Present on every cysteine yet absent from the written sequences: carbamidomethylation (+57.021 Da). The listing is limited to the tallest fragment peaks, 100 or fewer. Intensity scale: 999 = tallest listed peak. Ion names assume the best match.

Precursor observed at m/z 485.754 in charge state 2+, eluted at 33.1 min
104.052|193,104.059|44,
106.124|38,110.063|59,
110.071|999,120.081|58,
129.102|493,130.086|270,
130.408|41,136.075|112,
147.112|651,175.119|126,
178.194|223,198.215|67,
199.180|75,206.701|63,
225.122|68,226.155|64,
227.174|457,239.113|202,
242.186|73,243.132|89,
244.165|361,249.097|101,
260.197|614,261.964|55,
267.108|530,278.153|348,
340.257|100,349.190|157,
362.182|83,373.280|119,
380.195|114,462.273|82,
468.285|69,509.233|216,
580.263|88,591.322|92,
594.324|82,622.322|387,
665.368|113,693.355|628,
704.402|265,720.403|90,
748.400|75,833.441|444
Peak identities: 147.112 (y1 +K) | 278.153 (y2 +M) | 349.190 (y3 +A) | 462.273 (y4 +L) | 591.322 (y5 +E) | 704.402 (y6 +I) | 833.441 (y7 +E) | 267.108 (b2 +HE) | 380.195 (b3 +I) | 509.233 (b4 +E) | 622.322 (b5 +L) | 693.355 (b6 +A) | 129.102 (y1-H2O) | 130.086 (y1-NH3) | 249.097 (b2-H2O) | 362.182 (b3-H2O) | 239.113 (a2) | 594.324 (a5) | 225.122 (int EI-H2O) | 243.132 (int EI) | 104.052 (imm. M) | 110.071 (imm. H)
Best candidate: HEIELAMK (99%)
Chemical formula: C42H71N11O13S | Explained intensity: 67% | Cleavages seen: 7 of 7 | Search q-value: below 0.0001 | From protein: RUN and FYVE domain-containing protein 2 (RUFY2, Q8WXA3) | Organism: Homo sapiens | Order not shown by the fragments: none

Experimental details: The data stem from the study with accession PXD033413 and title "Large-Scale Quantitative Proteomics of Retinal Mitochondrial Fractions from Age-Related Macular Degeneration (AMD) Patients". The sample is from Homo sapiens. Conditions of this sample: material: retinal pigment epithelium, organelle-enriched fraction; clinical group: early AMD (Minnesota Grading System stage 2). Digested with trypsin. The instrument was Orbitrap Fusion Lumos.